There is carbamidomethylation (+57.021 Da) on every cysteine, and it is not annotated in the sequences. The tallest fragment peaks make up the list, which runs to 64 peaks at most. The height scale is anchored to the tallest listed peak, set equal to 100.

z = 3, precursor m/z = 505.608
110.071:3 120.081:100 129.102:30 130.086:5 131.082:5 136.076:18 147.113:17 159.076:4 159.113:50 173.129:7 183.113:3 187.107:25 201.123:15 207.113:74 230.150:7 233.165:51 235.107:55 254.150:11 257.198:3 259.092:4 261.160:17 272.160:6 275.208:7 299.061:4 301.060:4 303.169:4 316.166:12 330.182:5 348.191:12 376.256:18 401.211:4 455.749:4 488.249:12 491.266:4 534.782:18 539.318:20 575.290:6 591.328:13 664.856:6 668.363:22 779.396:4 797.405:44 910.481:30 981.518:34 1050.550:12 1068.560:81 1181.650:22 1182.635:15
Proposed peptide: VSFLSALEEYTKK
Probability correct: 99%
Modified residues: none | Calculated mass: 1513.8028 Da | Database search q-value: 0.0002 | Source protein: Apolipoprotein A-I (APOA1, P02647) | Precursor neutral mass: 1513.802 Da | Stretches of unproven order: V1-S2
Interpreted peaks:
110.071 3 n/a
120.081 100 F immonium
129.102 30 y1-H2O
130.086 5 y1-NH3
131.082 5 internal SA-CO
136.076 18 Y immonium
147.113 17 y1
159.076 4 internal SA
159.113 50 a2
173.129 7 internal LS-CO
183.113 3 internal LS-H2O
187.107 25 b2
201.123 15 internal LS
207.113 74 internal SF-CO
230.150 7 internal TK
233.165 51 n/a
235.107 55 internal SF
254.150 11 internal LSA-H2O
257.198 3 y2-H2O
259.092 4 internal EE
261.160 17 y4-H2O²⁺
272.160 6 internal LSA
275.208 7 y2
299.061 4 n/a
301.060 4 n/a
303.169 4 n/a
316.166 12 b3-H2O
330.182 5 internal SFL-H2O
348.191 12 internal SFL
376.256 18 y3
401.211 4 n/a
455.749 4 y7²⁺
488.249 12 n/a
491.266 4 y8²⁺
534.782 18 y9²⁺
539.318 20 y4
575.290 6 n/a
591.328 13 y10²⁺
664.856 6 y11²⁺
668.363 22 y5
779.396 4 y6-H2O
797.405 44 y6
910.481 30 y7
981.518 34 y8
1050.550 12 y9-H2O
1068.560 81 y9
1181.650 22 y10
1182.635 15 n/a

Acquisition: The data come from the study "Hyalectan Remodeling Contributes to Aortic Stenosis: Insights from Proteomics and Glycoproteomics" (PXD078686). Organism of origin: Homo sapiens. Experimental condition: material: aortic valve leaflet; extract: 4 M guanidine hydrochloride extract (core matrisome), deglycosylated. The protease used was trypsin. Instrument and fragmentation method: Q Exactive HF, HCD.